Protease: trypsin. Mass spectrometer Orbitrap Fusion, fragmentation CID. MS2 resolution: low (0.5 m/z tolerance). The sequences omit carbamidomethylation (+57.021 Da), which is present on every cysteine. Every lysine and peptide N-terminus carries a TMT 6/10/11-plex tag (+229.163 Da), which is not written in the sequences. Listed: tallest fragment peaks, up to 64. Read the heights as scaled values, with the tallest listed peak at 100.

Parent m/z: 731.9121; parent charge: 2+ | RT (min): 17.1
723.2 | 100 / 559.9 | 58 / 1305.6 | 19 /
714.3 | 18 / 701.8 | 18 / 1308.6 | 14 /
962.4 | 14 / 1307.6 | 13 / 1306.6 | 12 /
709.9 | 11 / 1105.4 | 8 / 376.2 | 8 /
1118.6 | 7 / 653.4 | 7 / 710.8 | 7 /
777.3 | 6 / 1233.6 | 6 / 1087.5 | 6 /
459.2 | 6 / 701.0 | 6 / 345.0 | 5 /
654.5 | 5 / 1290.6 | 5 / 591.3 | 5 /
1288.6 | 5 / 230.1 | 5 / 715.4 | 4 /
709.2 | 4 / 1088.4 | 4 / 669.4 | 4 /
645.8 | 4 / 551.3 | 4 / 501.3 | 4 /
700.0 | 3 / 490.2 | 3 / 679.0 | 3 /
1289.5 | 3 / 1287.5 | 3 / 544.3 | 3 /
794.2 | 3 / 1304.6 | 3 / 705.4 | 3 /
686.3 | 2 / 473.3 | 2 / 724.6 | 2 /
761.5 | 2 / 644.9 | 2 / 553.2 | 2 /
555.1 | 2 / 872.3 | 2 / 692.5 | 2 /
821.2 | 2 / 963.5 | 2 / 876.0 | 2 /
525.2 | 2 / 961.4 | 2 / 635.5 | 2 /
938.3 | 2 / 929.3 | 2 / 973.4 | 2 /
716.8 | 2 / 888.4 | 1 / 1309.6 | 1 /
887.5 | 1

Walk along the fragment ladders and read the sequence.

Taking the precursor at m/z 731.9121 with its charge of 2+, we get a neutral mass of 1461.810 Da.

The y series goes from the C-terminus, and its starting value is water plus a proton (19.018):
y1 376.2: +357.2 = K(+229.16)
y2 490.2: +114.0 = N
y3 591.3: +101.1 = T
y4 777.3: +186.0 = W
y6 962.4: +185.1 = perhaps A + N, or G + Q (order unknown)
y7 1118.6: +156.2 = R
From the last y ion to the intact peptide (MH+): 344.2 = D with the terminal +229.16

Beginning at a proton (1.007), read the b ions from the N-terminus:
b1 345.0: +344.0 = D with the terminal +229.16
b2 501.3: +156.3 = R
b4 686.3: +185.0 = perhaps A + N, or G + Q (order unknown)
b5 872.3: +186.0 = W
b6 973.4: +101.1 = T
b7 1087.5: +114.1 = N
Mass difference, last b ion to MH+ minus H2O: 357.3 = K(+229.16)

So far the sequence reads DR<gap 185.0>WTNK, with masses in place of the unread parts.

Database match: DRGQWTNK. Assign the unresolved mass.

The gap of 185.0 is GQ, calculated 185.080.
Peptide mass: 1461.809 Da (calculated).

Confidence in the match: 0.99
Ion assignments: {"723.2": "precursor-H2O(2+)", "559.9": "y7(2+)", "962.4": "y6", "376.2": "y1", "1118.6": "y7", "777.3": "y4", "1087.5": "b7", "345.0": "b1", "591.3": "y3", "1088.4": "b7+i", "669.4": "b4-NH3", "501.3": "b2", "490.2": "y2", "686.3": "b4", "872.3": "b5", "963.5": "y6+i", "973.4": "b6"}